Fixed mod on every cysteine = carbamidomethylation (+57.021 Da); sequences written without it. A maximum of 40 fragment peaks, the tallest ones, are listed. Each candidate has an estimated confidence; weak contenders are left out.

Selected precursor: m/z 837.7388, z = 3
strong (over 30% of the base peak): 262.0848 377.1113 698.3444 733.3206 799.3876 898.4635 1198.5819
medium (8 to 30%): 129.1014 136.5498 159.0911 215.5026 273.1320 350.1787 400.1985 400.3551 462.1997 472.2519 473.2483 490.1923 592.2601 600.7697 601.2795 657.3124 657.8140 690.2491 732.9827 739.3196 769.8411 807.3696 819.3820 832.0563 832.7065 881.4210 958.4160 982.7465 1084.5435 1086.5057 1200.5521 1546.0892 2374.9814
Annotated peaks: 472.2519: y6; 698.3444: y8; 799.3876: y9; 400.1985: y9^2; 898.4635: y10; 1084.5435: y11; 1198.5819: y12; 262.0848: b2; 377.1113: b3; 490.1923: b4; 733.3206: b6; 958.4160: b8; 1086.5057: b9; 1200.5521: b10; 600.7697: b10^2; 657.3124: b11^2; 807.3696: b13^2; 129.1014: y1-H2O; 881.4210: y10-NH3; 592.2601: b10-NH3^2; 462.1997: a4; 832.0563: parent-NH3^3; 159.0911: imm. W; 657.8140: b11^2 isotope
Candidates, best first:
1. TCDIKDPQQNINWVTPEGGGGPK	high
Elemental formula: C107H167N31O37S; Theoretical neutral mass: 2510.1860 Da; Mass error: +3.4 ppm; Cleavages seen: 13 of 22; Species: Caenorhabditis elegans; Measured neutral mass: 2510.195 Da; Order not shown by the fragments: T1-C2, K5-D6, P7-Q8, P16-E17, G18-K23

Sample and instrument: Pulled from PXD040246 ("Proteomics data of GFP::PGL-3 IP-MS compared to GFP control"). Origin (species): Caenorhabditis elegans. Recorded for this sample: material: embryos; treatment: heat stress (26 °C); extract: GFP-Trap immunoprecipitation. Digestion: trypsin. Instrument used: Orbitrap Exploris 480. Fragmentation used: HCD.